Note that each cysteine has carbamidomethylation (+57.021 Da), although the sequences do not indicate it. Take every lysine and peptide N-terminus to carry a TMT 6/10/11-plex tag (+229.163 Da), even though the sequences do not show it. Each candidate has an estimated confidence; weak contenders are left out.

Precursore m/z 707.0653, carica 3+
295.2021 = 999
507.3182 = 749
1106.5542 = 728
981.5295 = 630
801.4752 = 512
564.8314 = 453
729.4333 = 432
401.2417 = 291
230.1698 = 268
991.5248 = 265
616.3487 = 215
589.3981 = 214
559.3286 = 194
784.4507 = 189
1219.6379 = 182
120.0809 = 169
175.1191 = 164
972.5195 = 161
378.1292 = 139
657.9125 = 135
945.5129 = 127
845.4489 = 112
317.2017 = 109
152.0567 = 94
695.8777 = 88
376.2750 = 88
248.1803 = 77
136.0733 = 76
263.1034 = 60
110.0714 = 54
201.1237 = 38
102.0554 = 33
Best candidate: SLEGIFDDIVPDGKR (prob. 99%)
Modified residues: only the fixed ones
Elemental formula: C89[13C]8H157N21[15N]2O29
Share of listed intensity explained: 82%
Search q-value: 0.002
Protein match: Rho guanine nucleotide exchange factor TIAM1 (TIAM1, Q13009)
Protein positions: 726-740
Species: Homo sapiens
Peak annotations: 175.1191 is y(1) | 589.3981 is y(3) | 295.2021 is y(3)²⁺ | 801.4752 is y(5) | 401.2417 is y(5)²⁺ | 507.3182 is y(7)²⁺ | 564.8314 is y(8)²⁺ | 695.8777 is y(10)²⁺ | 845.4489 is y(13)²⁺ | 317.2017 is b(1) | 559.3286 is b(3) | 616.3487 is b(4) | 729.4333 is b(5) | 991.5248 is b(7) | 1106.5542 is b(8) | 1219.6379 is b(9) | 784.4507 is y(5)-NH3 | 263.1034 is internal-FD | 378.1292 is internal-FDD | 102.0554 is immonium E | 120.0809 is immonium F | 230.1698 is intact tag

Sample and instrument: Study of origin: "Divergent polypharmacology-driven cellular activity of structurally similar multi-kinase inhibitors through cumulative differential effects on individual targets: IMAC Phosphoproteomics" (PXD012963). The origin of the sample is Homo sapiens. The study compares two structurally related multi-kinase inhibitors, foretinib and cabozantinib, in lung cancer cells to explain their different anticancer activity. This dataset holds IMAC phosphoproteomics of H1155 cells treated with either drug or DMSO in duplicate, with all six samples combined in one TMT 6-plex pool and split into fractions. Experimental condition: strain: NCI-H1155; material: cells; health: lung cancer cell line; dose: 1 µM; time: 3 h; extract: IMAC phosphopeptide enrichment; tmt channels: DMSO vehicle, foretinib, cabozantinib (duplicates each). The peptides come from proteins digested with trypsin. For these measurements the instrument was Q Exactive.